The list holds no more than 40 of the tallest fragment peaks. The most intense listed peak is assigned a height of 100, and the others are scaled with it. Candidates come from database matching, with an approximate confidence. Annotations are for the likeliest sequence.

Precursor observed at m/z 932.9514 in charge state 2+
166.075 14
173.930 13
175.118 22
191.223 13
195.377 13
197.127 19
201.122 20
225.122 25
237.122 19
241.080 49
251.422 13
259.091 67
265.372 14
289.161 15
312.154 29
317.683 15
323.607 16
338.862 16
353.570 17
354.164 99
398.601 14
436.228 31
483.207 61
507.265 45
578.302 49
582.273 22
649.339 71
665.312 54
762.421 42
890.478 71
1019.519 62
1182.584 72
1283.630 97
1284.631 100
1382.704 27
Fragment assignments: 175.118 = y1 | 197.127 = a2 | 201.122 = int(VT) | 225.122 = b2 | 241.080 = int(EE-H2O) | 259.091 = int(EE) | 289.161 = y2 | 354.164 = b3 | 436.228 = y3 | 483.207 = b4 | 507.265 = y4 | 578.302 = y5 | 582.273 = b5 | 649.339 = y6 | 665.312 = b6-H2O | 762.421 = y7 | 890.478 = y8 | 1019.519 = y9 | 1182.584 = y10 | 1283.630 = y11 | 1284.631 = y11 iso1 | 1382.704 = y12
Peptide: [-17.0265]-QLEEVTYEQIAAAFNR
Confidence: 99%
Lower-ranked matches: none
Modified residues: cyclisation to pyroglutamate on the N-terminus | Theoretical neutral mass: 1863.9003 Da | Explained intensity: 84% | Bond coverage: 14 of 15 | Protein match: Cytoplasmic peptidoglycan synthetase domain protein (Fjoh_0414, A5FMW6) | Protein positions: 389-404 | Species: Flavobacterium johnsoniae | Observed mass: 1863.888 Da | Residues the ladder does not order: Q1-L2

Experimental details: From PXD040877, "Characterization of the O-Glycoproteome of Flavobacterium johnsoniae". Organism(s): Flavobacterium johnsoniae UW101. Sample details: strain: UW101; material: soluble fraction; extract: SDS-PAGE gel bands, trypsin digest. The protease used was trypsin. The peptides were measured on Orbitrap Fusion Lumos.